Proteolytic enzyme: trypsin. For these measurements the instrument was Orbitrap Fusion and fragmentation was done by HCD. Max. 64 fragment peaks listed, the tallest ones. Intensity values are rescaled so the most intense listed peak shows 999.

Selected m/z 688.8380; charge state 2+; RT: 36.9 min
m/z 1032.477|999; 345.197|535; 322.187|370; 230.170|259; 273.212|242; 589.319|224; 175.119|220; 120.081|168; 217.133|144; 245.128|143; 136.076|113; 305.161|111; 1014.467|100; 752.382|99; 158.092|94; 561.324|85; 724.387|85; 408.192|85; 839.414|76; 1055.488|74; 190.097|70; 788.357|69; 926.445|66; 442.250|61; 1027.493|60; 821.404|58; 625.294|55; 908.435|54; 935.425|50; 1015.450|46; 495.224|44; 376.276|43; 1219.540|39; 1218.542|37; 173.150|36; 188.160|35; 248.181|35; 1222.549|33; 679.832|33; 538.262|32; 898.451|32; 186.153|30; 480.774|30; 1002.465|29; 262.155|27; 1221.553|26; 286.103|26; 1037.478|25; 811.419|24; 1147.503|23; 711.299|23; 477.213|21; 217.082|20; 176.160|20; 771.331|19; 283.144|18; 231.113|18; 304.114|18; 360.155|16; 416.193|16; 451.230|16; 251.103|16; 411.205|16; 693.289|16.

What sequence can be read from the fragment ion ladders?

The precursor at m/z 688.8380 with charge 2+ has a neutral mass of 1375.661 Da.

y ladder, starting at 19.018 for water plus a proton, read from the C-terminus:
y1 175.119: +156.101 = R
y2 322.187: +147.068 = F
y3 451.230: +129.043 = E
y4 538.262: +87.032 = S
y5 625.294: +87.032 = S
y6 788.357: +163.063 = Y
y7 935.425: +147.068 = F
y8 1032.477: +97.052 = P
The gap from the last y ion to the whole peptide (MH+) is 344.19, which corresponds to D with the terminal +229.16

b ions: N-terminus first, starting mass one proton (1.007):
b1 345.197: +344.190 = D with the terminal +229.16
b2 442.250: +97.053 = P
b3 589.319: +147.069 = F
b4 752.382: +163.063 = Y
b5 839.414: +87.032 = S
b6 926.445: +87.031 = S
b7 1055.488: +129.043 = E
From the final b ion to the full peptide (MH+, water subtracted): 303.17 = a gap that fits F + R (order open)

The matched sequence, (tmt)-DPFYSSEFR, has a theoretical mass of 1375.661 Da.

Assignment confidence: 99%
Ions assigned: 120.08 [immonium F], 136.08 [immonium Y], 158.09 [y1-NH3], 175.12 [y1], 217.08 [int SE], 217.13 [int PF-CO], 230.17 [intact tag], 245.13 [int PF], 251.10 [int YS], 286.10 [int SSE-H2O], 304.11 [int SSE], 305.16 [y2-NH3], 322.19 [y2], 345.20 [b1], 408.19 [int PFY], 442.25 [b2], 451.23 [y3], 495.22 [int PFYS], 538.26 [y4], 561.32 [a3], 589.32 [b3], 625.29 [y5], 679.83 [prec-H2O++], 711.30 [int PFYSSE], 724.39 [a4], 752.38 [b4], 771.33 [y6-NH3], 788.36 [y6], 811.42 [a5], 821.40 [b5-H2O], 839.41 [b5], 898.45 [a6], 908.44 [b6-H2O], 926.45 [b6], 935.43 [y7], 1014.47 [y8-H2O], 1015.45 [y8-NH3], 1027.49 [a7], 1032.48 [y8], 1037.48 [b7-H2O], 1055.49 [b7]